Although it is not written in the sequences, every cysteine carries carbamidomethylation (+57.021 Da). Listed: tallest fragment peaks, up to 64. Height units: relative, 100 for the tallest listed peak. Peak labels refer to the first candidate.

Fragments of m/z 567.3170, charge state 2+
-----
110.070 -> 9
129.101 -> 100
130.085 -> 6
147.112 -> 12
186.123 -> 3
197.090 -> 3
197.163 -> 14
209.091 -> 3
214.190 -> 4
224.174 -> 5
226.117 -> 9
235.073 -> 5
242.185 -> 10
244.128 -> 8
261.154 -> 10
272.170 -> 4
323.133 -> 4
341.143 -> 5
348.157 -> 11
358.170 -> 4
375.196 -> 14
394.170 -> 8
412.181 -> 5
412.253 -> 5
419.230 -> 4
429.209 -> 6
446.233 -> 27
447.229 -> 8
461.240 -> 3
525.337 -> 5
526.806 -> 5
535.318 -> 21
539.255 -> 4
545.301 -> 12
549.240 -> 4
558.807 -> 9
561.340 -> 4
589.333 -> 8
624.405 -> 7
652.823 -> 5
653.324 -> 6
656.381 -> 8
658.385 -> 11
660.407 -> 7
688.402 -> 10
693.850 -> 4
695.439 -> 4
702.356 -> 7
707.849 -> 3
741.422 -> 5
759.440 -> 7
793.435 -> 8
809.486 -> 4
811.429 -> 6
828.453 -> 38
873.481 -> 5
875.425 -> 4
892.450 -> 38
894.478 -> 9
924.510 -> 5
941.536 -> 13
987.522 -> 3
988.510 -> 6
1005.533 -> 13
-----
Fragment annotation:
  129.10 y1-18
  828.45 y8-64
  892.45 y8
  446.23 y4
  535.32 prec-64(2+)
  375.20 y3
  941.54 y9-64
  1005.53 y9
  545.30 y5
  147.11 y1
  348.16 ISM(ox) internal
  658.39 y6
  688.40 b6
  242.19 b2
  261.15 y2
  558.81 prec-17(2+)
  589.33 b5
  244.13 y2-17
  759.44 b7
  660.41 a6
  624.41 b6-64
  429.21 y4-17
  988.51 y9-17
  130.09 y1-17
  412.25 b4-64
  741.42 b7-18
  525.34 b5-64
  224.17 b2-18
  873.48 b8
  875.43 y8-17
  561.34 a5
  695.44 b7-64
  214.19 a2
  358.17 y3-17
  809.49 b8-64
  987.52 b9
  461.24 ISM(ox)L internal
Best candidate: KISM(ox)LVANNK
Est. probability: 0.99
PTMs: oxidation on M4 | Formula: C48H88N14O15S | Mass error: -7.0 ppm | Bond coverage: 8 of 9 | From protein: Thioesterase (Fjoh_0193, A5FNJ3) | Residues: 78-87

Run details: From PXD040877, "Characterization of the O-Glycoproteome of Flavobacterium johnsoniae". Material from Flavobacterium johnsoniae UW101 was analysed. Conditions of this sample: strain: UW101; material: soluble fraction; extract: SDS-PAGE gel bands, trypsin digest. Proteins were cut into peptides with trypsin. Instrument of acquisition: Orbitrap Fusion Lumos.